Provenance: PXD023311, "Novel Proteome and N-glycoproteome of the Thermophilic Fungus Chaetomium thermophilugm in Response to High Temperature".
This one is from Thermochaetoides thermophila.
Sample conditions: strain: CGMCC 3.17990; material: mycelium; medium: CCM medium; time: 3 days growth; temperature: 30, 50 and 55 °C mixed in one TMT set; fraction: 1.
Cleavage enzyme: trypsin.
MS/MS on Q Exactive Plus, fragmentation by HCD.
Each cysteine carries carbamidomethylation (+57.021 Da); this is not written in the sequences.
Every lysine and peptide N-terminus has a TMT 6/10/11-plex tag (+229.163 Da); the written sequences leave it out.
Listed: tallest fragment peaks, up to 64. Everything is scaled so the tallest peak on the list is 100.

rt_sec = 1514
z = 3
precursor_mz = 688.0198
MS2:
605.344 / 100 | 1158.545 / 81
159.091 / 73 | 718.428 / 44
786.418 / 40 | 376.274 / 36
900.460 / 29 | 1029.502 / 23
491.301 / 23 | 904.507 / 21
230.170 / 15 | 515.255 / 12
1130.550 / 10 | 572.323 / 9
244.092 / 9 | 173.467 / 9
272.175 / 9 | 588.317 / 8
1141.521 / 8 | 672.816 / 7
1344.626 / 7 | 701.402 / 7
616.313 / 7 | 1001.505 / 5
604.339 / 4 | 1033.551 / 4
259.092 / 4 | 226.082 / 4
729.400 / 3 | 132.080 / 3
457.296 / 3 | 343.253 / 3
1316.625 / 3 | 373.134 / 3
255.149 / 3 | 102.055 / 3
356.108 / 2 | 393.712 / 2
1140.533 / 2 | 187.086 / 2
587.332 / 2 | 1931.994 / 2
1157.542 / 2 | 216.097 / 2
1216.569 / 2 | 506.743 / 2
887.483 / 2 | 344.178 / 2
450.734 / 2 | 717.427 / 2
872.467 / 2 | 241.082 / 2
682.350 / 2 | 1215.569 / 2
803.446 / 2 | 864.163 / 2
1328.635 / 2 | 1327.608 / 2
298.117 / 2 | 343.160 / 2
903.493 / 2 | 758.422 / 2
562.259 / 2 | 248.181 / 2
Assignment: LNDDVNEEWINDK
How sure: secure, 99%
Modifications: only the fixed ones
Formula: C84[13C]8H142N20[15N]2O31
Error: -2.2 ppm
Matched intensity: 86%
Backbone bonds with an ion: 11 of 12
Protein: NADH-ubiquinone oxidoreductase 78 kDa subunit, mitochondrial (CTHT_0005960, G0RYA1)
Location: 289-301
Measured neutral mass: 2061.038 Da
Interpreted peaks:
ion	m/z
imm E	102.06
imm W	159.09
internal-NE-CO	216.10
internal-NE-H2O	226.08
intact tag	230.17
internal-EE-H2O	241.08
internal-NE	244.09
internal-EE	259.09
internal-VNE	343.16
b1	343.25
internal-NEE	373.13
y1	376.27
b2	457.30
y2	491.30
b3	572.32
y3-H2O	587.33
y3-NH3	588.32
y3	605.34
precursor-NH3^3+	682.35
y4-NH3	701.40
y4	718.43
a5	758.42
b5	786.42
a6	872.47
y5-NH3	887.48
b6	900.46
y5	904.51
a7	1001.51
b7	1029.50
y6	1033.55
a8	1130.55
b8-H2O	1140.53
b8-NH3	1141.52
b8	1158.55
a9	1316.63
b9-NH3	1327.61
b9	1344.63